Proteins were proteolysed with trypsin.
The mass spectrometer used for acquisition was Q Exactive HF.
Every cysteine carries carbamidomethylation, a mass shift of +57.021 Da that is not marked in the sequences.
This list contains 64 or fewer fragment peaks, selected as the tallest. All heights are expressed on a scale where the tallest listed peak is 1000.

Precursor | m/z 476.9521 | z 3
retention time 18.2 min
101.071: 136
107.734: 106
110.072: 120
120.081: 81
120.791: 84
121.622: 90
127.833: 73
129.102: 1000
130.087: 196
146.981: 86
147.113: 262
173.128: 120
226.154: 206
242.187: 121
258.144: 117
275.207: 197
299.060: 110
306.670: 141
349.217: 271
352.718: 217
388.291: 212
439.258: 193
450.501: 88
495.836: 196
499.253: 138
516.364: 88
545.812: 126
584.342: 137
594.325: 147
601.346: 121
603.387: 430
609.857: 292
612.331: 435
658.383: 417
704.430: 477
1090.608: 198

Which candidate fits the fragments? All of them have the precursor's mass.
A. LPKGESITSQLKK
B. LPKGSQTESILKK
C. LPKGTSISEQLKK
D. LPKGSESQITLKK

A, LPKGESITSQLKK. Matched b and y ions by option: 12 for A, 7 for B, 9 for C and 9 for D.

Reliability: 99%
Ions assigned:
- y1, 147.11
- y2, 275.21
- y3, 388.29
- y5, 603.39
- y6, 704.43
- y6^2, 352.72
- y10, 1090.61
- y10^2, 545.81
- y11^2, 609.86
- y12^2, 658.38
- y12^3, 439.26
- b6, 612.33
- b6^2, 306.67
- y1-H2O, 129.10
- y1-NH3, 130.09
- y11-NH3^2, 601.35
- b6-H2O, 594.33
- a6, 584.34
- int PK, 226.15
- int LK, 242.19
- int PKGES, 499.25
- Q immonium, 101.07